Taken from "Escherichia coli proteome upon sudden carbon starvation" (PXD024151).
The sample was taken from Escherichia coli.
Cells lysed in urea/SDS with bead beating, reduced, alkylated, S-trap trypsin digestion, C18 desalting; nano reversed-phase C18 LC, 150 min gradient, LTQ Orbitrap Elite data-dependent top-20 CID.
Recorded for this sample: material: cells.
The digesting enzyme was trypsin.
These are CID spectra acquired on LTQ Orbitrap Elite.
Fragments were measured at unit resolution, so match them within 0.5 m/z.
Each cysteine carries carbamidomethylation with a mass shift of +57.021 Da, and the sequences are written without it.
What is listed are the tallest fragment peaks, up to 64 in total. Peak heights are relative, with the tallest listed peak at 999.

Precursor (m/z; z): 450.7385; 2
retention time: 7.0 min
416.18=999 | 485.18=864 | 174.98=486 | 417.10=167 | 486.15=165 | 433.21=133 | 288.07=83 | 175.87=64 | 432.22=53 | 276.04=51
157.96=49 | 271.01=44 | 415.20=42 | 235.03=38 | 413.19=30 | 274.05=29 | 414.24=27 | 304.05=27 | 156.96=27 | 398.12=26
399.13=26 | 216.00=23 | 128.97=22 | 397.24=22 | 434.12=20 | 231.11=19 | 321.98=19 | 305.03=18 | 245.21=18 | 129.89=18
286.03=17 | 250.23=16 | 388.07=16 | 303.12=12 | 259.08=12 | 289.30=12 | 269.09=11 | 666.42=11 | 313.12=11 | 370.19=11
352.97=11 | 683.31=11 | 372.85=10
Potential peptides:
  AAARDPGSR, probable, 90%
PTMs: none
Calculated monoisotopic mass: 899.4573 Da
Precursor error: +5.7 ppm
Bond coverage: 3 of 8
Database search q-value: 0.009
Protein: Transcription termination/antitermination protein NusA (nusA, P0AFF8)
Species: Escherichia coli
Residues whose order the peaks leave open: A2-D5, P6-S8
Matched peaks:
| m/z | ion |
|---|---|
| 416.18 | y4 |
| 485.18 | b5 |
| 174.98 | y1 |
| 417.10 | y4 iso1 |
| 486.15 | b5 iso1 |
| 157.96 | y1-17 |
| 415.20 | y8^2+ |
| 156.96 | y1-18 |
| 398.12 | y4-18 |